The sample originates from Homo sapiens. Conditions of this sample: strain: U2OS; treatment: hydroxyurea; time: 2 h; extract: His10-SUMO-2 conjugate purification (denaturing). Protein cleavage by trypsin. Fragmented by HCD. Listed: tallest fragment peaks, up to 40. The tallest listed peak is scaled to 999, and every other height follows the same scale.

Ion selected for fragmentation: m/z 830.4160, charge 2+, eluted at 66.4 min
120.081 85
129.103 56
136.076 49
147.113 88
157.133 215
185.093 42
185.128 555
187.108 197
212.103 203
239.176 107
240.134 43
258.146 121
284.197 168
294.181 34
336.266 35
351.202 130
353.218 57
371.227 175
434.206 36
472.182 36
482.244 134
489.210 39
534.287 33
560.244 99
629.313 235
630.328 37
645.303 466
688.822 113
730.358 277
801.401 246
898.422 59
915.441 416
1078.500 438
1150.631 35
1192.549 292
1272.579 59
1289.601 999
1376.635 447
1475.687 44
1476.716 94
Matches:
- LAVSPNYNATFMGFK [very strong, 99%]
PTMs: none | Formula: C77H114N18O21S | Theoretical neutral mass: 1658.8127 Da | Matched intensity: 95% | Cleavages seen: 13 of 14 | Source protein: Zinc finger protein 518A (ZNF518A, Q6AHZ1) | Residues: 434-448 | Precursor neutral mass: 1658.817 Da
Assigned peaks: 120.081 [imm. F]; 129.103 [y1-H2O]; 136.076 [imm. Y]; 147.113 [y1]; 157.133 [a2]; 185.093 [internal SP]; 185.128 [b2]; 187.108 [internal VS]; 212.103 [internal PN]; 240.134 [internal AVS-H2O]; 258.146 [internal AVS]; 284.197 [b3]; 294.181 [y2]; 351.202 [y3]; 353.218 [b4-H2O]; 371.227 [b4]; 434.206 [internal NATF]; 482.244 [y4]; 489.210 [internal PNYN]; 560.244 [internal PNYNA]; 629.313 [y5]; 645.303 [y11^2]; 688.822 [y12^2]; 730.358 [y6]; 801.401 [y7]; 898.422 [y8-NH3]; 915.441 [y8]; 1078.500 [y9]; 1192.549 [y10]; 1272.579 [y11-NH3]; 1289.601 [y11]; 1376.635 [y12]; 1475.687 [y13]